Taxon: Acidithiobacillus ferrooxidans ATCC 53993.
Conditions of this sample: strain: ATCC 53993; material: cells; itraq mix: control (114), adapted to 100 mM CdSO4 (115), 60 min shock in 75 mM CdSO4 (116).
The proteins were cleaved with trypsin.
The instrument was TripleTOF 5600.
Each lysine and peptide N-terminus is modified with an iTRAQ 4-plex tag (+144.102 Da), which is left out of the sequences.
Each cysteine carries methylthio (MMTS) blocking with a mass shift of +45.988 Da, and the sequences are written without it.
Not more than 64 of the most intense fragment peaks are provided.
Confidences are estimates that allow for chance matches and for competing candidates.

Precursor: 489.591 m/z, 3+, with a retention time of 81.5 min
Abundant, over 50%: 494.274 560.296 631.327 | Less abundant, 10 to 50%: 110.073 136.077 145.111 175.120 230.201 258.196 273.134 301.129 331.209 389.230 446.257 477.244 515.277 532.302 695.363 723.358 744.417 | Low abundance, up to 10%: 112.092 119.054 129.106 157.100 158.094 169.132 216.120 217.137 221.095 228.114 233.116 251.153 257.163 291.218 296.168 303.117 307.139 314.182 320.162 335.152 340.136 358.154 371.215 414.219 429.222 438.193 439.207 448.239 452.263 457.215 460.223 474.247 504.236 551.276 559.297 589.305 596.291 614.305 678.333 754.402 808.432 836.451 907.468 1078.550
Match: LMGNYIHYGVR
Probability correct: 0.99
Modifications: only the fixed ones
Elemental formula: C64[13C]3H103N18[15N]O16S
Calculated mass: 1465.7622 Da
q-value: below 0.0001
Residues the ladder does not order: G9-V10
Matched peaks:
imm(H): 110.073
imm(Y): 136.077
whole tag: 145.111
y1-NH3: 158.094
y1: 175.120
a1: 230.201
IH internal: 251.153
y2-NH3: 257.163
b1: 258.196
HY-CO internal: 273.134
HY internal: 301.129
y3-NH3: 314.182
YGV internal: 320.162
y3: 331.209
HYG internal: 358.154
b2: 389.230
b3: 446.257
y4-NH3: 477.244
y4: 494.274
a4: 532.302
b4: 560.296
y5-NH3: 614.305
y5: 631.327
b5: 723.358
y6: 744.417
b6: 836.451
y7: 907.468
y9: 1078.550